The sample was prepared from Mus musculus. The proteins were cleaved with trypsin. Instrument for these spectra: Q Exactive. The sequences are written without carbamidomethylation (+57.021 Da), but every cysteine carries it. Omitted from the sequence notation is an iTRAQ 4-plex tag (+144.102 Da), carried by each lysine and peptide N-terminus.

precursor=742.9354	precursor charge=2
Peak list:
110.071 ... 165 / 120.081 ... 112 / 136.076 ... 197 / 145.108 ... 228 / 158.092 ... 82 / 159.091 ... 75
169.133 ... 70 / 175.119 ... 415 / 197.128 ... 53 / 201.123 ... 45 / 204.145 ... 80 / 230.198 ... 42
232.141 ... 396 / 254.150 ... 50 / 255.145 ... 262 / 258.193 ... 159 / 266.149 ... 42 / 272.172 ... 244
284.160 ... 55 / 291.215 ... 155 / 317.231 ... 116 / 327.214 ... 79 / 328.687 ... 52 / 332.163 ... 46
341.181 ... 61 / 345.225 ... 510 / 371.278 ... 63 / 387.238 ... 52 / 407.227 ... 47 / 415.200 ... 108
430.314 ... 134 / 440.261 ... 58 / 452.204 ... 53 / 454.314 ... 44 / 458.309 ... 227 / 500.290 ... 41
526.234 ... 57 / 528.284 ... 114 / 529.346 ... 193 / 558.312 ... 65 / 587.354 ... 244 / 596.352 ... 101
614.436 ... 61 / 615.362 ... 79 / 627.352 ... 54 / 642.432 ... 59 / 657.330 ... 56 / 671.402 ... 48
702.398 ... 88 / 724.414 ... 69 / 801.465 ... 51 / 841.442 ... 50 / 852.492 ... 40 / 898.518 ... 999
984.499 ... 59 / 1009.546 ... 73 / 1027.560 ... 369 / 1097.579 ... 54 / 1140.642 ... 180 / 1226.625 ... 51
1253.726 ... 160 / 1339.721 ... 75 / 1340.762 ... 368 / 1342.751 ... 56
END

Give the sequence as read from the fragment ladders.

The precursor is at m/z 742.9354, its charge is 2+, and its neutral mass is 1483.856 Da.

Reading the y ions from the C-terminus, with water plus a proton (19.018) as the start:
y1 175.119: +156.101 = R
y2 272.172: +97.053 = P
y 615.362: +343.190 = a stretch that the mass alone does not identify
y 702.398: +87.036 = S
y 801.465: +99.067 = V
y 898.518: +97.053 = P
y 1027.560: +129.042 = E
y 1140.642: +113.082 = L/I
y 1253.726: +113.084 = L/I
The whole peptide (MH+) lies 231.14 above the last y ion, matching S with the terminal +144.10

b ladder as read from the N-terminus, with a proton (1.007) as the base:
b1 232.141: +231.134 = S with the terminal +144.10
b2 345.225: +113.084 = L/I
b3 458.309: +113.084 = L/I
b4 587.354: +129.045 = E

Partial sequence: SLLEPVS[343.190]PR. Any L could be I.

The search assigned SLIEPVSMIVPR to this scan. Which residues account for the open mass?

The gap of 343.190 is MIV, calculated 343.193.
The peptide's calculated mass is 1483.855 Da.

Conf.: high, 99%
Annotation: y8 = 898.52, b2 = 345.23, y1 = 175.12, b1 = 232.14, y9 = 1027.56, y2-NH3 = 255.15, b4 = 587.35, y2 = 272.17, whole tag = 145.11, b3 = 458.31, y10 = 1140.64, y11 = 1253.73, a3 = 430.31, a2 = 317.23, internal PVSMI = 528.28, internal PVSM = 415.20, y6 = 702.40, y1-NH3 = 158.09, a1 = 204.15, y5 = 615.36, b2-H2O = 327.21, y9-H2O = 1009.55, internal PV-CO = 169.13, internal PVS = 284.16, internal PVSMIV = 627.35, internal PV = 197.13, y7 = 801.47, internal SMI = 332.16, internal PVS-H2O = 266.15, b7-H2O = 852.49